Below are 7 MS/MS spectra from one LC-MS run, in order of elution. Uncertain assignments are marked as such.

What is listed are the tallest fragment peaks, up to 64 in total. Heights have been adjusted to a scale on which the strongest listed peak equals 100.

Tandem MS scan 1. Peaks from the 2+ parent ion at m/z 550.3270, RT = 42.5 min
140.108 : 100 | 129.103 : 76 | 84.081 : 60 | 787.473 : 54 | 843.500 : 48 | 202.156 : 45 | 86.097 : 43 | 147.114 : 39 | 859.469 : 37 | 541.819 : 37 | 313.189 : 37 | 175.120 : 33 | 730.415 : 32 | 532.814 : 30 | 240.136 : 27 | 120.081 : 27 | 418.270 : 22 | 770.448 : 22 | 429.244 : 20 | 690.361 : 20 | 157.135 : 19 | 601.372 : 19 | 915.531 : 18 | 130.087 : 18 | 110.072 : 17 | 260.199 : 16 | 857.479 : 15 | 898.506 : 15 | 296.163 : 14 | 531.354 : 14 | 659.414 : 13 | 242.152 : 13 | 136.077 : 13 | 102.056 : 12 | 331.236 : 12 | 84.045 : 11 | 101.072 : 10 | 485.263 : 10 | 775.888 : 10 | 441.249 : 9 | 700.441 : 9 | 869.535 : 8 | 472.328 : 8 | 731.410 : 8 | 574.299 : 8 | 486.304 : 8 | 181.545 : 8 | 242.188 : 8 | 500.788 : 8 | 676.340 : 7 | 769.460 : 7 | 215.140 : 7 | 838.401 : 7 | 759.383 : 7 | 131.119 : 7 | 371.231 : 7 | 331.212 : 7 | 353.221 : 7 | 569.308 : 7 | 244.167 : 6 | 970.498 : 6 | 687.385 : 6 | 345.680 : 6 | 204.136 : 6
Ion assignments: {"84.045": "immonium Q-NH3", "84.081": "immonium K-NH3", "86.097": "immonium L/I", "101.072": "immonium Q", "129.103": "y1-H2O+", "130.087": "y1-NH3+", "147.114": "y1+", "157.135": "a1+", "242.188": "y2-H2O+", "260.199": "y2+", "296.163": "b2-NH3+", "313.189": "b2+", "331.236": "y3+", "418.270": "y4+", "441.249": "b3+", "531.354": "y5+", "541.819": "p-NH3++", "569.308": "b4+", "659.414": "y6+", "769.460": "y7-H2O+", "770.448": "y7-NH3+", "787.473": "y7+", "898.506": "y8-NH3+", "915.531": "y8+"}
Sequence: K(+56.03)QQQLSALK (prob. 90%)
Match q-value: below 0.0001

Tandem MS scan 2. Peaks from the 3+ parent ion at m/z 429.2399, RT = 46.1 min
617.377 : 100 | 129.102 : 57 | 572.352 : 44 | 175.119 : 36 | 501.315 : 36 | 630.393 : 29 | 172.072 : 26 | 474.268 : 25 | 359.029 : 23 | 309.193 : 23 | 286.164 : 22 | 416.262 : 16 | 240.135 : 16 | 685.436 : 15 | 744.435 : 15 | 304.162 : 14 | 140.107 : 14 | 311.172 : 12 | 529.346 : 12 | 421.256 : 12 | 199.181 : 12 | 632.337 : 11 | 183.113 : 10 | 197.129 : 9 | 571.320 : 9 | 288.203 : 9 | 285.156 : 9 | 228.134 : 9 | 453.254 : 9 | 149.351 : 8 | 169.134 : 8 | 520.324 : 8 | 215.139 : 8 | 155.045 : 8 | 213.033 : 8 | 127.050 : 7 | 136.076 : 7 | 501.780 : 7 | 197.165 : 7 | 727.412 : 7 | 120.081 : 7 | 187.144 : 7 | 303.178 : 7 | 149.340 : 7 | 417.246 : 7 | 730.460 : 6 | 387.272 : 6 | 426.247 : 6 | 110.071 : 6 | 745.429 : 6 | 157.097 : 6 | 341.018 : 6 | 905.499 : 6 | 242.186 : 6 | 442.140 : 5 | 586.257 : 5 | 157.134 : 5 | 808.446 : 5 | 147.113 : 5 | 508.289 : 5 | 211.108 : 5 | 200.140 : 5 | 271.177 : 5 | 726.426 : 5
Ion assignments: {"110.071": "immonium H", "129.102": "y1-H2O+", "147.113": "y1+", "169.134": "a2+", "197.129": "b2+", "453.254": "y7++", "501.780": "y8++", "632.337": "b7+", "808.446": "y6+", "905.499": "y7+"}
Sequence: VPSPPPGHK(+56.03)WK (prob. 40%)

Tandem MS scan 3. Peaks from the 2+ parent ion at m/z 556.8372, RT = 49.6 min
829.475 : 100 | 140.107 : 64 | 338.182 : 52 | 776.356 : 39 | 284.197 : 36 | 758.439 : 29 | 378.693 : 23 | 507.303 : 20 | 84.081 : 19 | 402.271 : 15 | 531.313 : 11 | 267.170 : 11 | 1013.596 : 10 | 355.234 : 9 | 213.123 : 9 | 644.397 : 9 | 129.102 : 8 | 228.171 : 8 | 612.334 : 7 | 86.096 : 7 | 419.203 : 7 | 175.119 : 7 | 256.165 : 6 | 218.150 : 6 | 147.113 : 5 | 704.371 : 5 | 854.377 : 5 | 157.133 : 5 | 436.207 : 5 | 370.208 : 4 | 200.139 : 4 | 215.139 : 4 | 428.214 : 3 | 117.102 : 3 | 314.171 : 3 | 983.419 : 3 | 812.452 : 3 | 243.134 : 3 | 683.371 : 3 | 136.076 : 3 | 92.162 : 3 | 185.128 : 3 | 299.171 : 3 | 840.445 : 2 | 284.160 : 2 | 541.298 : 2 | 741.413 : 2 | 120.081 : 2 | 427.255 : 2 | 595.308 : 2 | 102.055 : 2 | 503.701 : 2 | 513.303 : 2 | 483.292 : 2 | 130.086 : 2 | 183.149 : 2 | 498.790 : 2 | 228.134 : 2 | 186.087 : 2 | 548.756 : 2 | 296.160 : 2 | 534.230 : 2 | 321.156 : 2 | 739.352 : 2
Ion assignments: {"84.081": "immonium K-NH3", "86.096": "immonium L/I", "102.055": "immonium E", "129.102": "y1-H2O+", "130.086": "y1-NH3+", "147.113": "y1+", "186.087": "AN internal", "200.139": "y2-H2O+", "215.139": "LE-CO internal", "218.150": "y2+", "228.134": "NL internal", "228.171": "K(+56.03)A-CO internal", "243.134": "LE internal", "256.165": "K(+56.03)A internal", "267.170": "b2-NH3+", "284.197": "b2+", "296.160": "EK(+56.03)-H2O internal", "299.171": "ANL internal", "314.171": "EK(+56.03) internal", "355.234": "b3+", "370.208": "K(+56.03)AN internal", "402.271": "y3+", "427.255": "LEK(+56.03) internal", "428.214": "ANLE internal", "483.292": "K(+56.03)ANL internal", "498.790": "y8-NH3++", "507.303": "y8++", "513.303": "y4-H2O+", "531.313": "y4+", "541.298": "NLEK(+56.03) internal", "644.397": "y5+", "741.413": "y6-NH3+", "758.439": "y6+", "812.452": "y7-NH3+", "829.475": "y7+", "1013.596": "y8+"}
Sequence: VK(+56.03)ANLEK(+56.03)AK (prob. 90%)
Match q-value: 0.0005

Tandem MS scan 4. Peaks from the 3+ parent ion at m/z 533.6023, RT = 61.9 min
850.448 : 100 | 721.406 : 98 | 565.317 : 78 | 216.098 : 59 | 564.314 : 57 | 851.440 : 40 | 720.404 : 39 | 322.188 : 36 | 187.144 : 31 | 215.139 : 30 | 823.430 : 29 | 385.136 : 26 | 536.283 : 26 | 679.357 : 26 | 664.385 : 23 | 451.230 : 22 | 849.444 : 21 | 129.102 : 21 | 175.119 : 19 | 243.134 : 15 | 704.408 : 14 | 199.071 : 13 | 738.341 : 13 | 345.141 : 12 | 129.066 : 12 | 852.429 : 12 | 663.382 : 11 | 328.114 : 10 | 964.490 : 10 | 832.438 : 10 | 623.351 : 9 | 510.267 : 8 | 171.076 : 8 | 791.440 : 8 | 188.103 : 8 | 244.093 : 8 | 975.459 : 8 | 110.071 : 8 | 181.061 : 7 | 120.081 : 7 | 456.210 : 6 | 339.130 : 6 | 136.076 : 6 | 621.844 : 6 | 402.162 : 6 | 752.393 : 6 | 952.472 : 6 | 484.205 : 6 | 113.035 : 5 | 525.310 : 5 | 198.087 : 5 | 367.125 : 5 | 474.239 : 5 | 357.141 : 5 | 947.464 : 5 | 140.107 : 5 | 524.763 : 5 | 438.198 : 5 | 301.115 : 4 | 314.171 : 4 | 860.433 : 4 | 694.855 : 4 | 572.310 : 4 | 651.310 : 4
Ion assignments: {"110.071": "immonium H", "120.081": "immonium F", "175.119": "y1+", "704.408": "y5+", "791.440": "y6+"}
Sequence: NPSDSAVHSPFTK(+56.03)R (prob. 40%)

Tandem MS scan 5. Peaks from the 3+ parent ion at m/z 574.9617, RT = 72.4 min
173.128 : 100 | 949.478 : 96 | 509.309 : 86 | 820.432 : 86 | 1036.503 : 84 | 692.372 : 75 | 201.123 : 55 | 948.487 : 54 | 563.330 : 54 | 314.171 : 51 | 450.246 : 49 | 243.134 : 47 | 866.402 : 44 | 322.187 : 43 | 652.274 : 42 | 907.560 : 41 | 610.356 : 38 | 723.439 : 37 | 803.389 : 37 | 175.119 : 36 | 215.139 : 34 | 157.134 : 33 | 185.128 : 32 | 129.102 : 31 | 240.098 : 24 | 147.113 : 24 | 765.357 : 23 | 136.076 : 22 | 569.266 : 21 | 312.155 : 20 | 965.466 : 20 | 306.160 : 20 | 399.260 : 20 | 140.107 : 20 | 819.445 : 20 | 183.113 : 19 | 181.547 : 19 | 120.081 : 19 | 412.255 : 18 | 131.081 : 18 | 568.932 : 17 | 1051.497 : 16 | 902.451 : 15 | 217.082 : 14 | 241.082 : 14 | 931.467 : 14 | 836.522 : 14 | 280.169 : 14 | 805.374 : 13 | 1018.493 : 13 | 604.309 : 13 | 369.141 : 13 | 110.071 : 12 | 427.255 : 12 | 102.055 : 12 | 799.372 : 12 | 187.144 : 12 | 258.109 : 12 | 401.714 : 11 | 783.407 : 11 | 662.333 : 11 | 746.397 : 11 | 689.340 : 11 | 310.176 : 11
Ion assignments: {"102.055": "immonium E", "110.071": "immonium H", "129.102": "y1-H2O+", "131.081": "a2+", "136.076": "immonium Y", "147.113": "y1+", "310.176": "y2+", "662.333": "y10++", "1018.493": "b9-H2O+", "1036.503": "b9+"}
Sequence: SALQHEK(+56.03)EGYTIYK (prob. 35%)

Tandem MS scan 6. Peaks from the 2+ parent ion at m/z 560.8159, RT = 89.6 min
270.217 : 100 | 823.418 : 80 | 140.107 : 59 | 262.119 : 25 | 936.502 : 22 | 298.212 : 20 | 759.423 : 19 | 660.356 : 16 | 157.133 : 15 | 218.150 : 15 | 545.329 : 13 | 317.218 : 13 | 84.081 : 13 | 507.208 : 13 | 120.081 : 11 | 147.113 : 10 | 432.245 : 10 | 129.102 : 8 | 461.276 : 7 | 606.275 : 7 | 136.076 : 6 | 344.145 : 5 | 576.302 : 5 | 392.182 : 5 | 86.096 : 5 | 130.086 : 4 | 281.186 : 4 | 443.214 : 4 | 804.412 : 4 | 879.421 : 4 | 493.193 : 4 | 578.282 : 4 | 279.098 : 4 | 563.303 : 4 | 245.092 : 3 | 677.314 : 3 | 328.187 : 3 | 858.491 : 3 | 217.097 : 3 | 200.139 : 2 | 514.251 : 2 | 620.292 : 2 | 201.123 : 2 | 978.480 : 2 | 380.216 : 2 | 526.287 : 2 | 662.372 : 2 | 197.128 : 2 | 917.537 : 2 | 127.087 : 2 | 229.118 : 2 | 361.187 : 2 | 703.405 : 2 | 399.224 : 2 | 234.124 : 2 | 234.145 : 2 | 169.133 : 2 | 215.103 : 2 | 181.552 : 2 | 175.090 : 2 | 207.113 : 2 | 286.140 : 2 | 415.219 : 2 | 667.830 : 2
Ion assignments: {"84.081": "immonium K-NH3", "86.096": "immonium L/I", "129.102": "y1-H2O+", "130.086": "y1-NH3+", "136.076": "immonium Y", "147.113": "y1+", "157.133": "a1+", "200.139": "y2-H2O+", "201.123": "y2-NH3+", "215.103": "DV internal", "218.150": "y2+", "229.118": "DI internal", "270.217": "a2+", "279.098": "YD internal", "281.186": "b2-NH3+", "286.140": "DVA internal", "298.212": "b2+", "317.218": "y3+", "328.187": "IDV internal", "344.145": "DID internal", "392.182": "LYD internal", "399.224": "IDVA internal", "415.219": "y4-NH3+", "432.245": "y4+", "443.214": "DIDV internal", "461.276": "b3+", "507.208": "YDID internal", "545.329": "y5+", "576.302": "b4+", "660.356": "y6+", "804.412": "b6+", "823.418": "y7+", "936.502": "y8+"}
Sequence: K(+56.03)LYDIDVAK (prob. 90%)
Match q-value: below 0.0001

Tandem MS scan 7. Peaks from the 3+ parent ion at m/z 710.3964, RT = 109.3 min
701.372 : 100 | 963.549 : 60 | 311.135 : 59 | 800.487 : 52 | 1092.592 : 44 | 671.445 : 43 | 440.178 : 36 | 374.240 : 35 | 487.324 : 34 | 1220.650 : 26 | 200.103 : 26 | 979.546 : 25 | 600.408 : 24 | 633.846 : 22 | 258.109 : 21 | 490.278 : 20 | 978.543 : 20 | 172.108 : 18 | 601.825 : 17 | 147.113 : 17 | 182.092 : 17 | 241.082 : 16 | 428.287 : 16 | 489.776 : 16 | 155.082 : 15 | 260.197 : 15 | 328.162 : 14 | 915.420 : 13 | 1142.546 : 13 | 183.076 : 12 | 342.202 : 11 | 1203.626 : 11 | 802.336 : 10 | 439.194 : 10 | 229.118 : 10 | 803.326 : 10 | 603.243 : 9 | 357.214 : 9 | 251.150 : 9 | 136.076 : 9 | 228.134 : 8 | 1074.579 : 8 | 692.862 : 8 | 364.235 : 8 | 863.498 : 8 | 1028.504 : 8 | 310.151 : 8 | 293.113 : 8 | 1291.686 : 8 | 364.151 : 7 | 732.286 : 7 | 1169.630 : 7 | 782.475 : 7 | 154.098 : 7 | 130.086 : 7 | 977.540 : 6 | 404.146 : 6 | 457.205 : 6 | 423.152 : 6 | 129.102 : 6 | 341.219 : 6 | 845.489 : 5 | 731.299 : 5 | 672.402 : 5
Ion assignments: {"129.102": "y1-H2O+", "130.086": "y1-NH3+", "147.113": "y1+", "251.150": "b2+", "364.235": "b3+", "428.287": "y3+", "633.846": "y11++", "672.402": "y5+", "845.489": "b8-H2O+", "863.498": "b8+", "1169.630": "y10+"}
Sequence: LHIIEVGTPPTGNQPFPK(+56.03)K (prob. 35%)

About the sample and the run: The study's record names Escherichia coli and Homo sapiens. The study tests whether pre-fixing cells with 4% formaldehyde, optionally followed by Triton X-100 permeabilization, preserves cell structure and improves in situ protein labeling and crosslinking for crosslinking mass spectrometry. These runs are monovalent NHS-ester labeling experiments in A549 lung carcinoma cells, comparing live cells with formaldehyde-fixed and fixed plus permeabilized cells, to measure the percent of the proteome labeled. Experimental condition: strain: A549; material: cells; treatment: 4% formaldehyde fixation; dose: 1 mM labeling reagent; time: 30 min labeling; medium: Ham's F-12K with 10% FBS. Proteolytic enzyme: trypsin. How were the spectra acquired? On Orbitrap Eclipse, using HCD.